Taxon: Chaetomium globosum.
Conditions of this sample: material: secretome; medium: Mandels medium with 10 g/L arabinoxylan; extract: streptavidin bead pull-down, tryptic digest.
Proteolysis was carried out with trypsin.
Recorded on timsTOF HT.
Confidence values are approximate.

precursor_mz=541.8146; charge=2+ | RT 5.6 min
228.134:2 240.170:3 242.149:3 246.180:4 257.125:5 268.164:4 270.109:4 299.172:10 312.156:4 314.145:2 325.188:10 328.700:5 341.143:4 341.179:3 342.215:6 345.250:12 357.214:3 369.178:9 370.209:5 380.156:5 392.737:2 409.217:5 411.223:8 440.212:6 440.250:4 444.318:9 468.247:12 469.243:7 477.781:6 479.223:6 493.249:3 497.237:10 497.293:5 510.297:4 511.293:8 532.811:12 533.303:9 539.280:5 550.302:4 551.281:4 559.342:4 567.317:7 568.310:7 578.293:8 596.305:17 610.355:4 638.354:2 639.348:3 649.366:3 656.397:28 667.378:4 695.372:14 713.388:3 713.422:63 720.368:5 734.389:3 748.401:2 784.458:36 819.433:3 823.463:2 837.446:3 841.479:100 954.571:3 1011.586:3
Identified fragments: int(GIG) at 228.134 | b3 at 242.149 | y2 at 246.180 | int(GPD) at 270.109 | b4 at 299.172 | int(PDV) at 312.156 | y6^2 at 328.700 | int(AGPD) at 341.143 | a5 at 342.215 | y3 at 345.250 | y7^2 at 357.214 | int(GPDV) at 369.178 | b5 at 370.209 | y8^2 at 392.737 | b6-18 at 409.217 | int(PDVV) at 411.223 | y4 at 444.318 | y10^2 at 477.781 | y11-18^2 at 497.293 | int(PDVVV) at 510.297 | parent-18^2 at 532.811 | parent-17^2 at 533.303 | y5 at 559.342 | y6 at 656.397 | y7 at 713.422 | b9-18 at 720.368 | y8 at 784.458 | b10-18 at 819.433 | y9-18 at 823.463 | b10 at 837.446 | y9 at 841.479 | y10 at 954.571 | y11 at 1011.586
Sequence: AGIGAGPDVVVK (99%)
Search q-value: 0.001